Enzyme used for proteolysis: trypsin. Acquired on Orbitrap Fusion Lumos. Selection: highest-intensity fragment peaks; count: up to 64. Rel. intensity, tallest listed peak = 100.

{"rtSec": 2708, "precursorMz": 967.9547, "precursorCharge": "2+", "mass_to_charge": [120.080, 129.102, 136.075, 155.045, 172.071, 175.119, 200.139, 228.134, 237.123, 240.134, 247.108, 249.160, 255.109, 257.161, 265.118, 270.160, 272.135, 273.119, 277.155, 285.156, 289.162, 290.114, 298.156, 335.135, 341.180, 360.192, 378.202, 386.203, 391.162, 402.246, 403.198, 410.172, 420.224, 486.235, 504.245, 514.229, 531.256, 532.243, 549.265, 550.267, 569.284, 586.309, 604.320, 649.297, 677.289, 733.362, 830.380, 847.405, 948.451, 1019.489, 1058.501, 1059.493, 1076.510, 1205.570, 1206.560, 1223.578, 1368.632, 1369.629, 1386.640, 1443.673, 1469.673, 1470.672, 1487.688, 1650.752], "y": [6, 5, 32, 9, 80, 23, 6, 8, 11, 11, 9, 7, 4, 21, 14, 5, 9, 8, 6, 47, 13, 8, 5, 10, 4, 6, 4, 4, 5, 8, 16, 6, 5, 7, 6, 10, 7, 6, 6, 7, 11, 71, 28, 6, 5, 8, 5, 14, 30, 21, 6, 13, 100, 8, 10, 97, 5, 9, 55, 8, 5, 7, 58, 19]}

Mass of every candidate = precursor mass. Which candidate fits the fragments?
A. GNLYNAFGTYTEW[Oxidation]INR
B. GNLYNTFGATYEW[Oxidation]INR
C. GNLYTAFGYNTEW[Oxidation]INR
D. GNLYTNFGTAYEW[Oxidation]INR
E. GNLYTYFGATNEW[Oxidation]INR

Candidate E: GNLYTYFGATNEW[Oxidation]INR.

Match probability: 90%
Annotation:
y9 1076.510
y10 1223.578
b2 172.071
y4-H2O 586.309
y12 1487.688
y11 1386.640
b3 285.156
imm Y 136.075
y7 948.451
y4 604.320
y1 175.119
a3 257.161
y8 1019.489
y13 1650.752
int(YT) 265.118
y6 847.405
y9-NH3 1059.493
y2 289.162
int(YT-CO) 237.123
y10-NH3 1206.560
y2-NH3 272.135
int(YT-H2O) 247.108
b2-NH3 155.045
y3 402.246
int(NL) 228.134
y5 733.362
y10-H2O 1205.570
y12-NH3 1470.672
b5-H2O 531.256
int(LY-CO) 249.160
int(LY) 277.155
imm F 120.080
b5 549.265
int(LYT-H2O) 360.192
y9-H2O 1058.501
int(NL-CO) 200.139
b5-NH3 532.243
y12-H2O 1469.673
y11-H2O 1368.632
y6-NH3 830.380
int(LYT) 378.202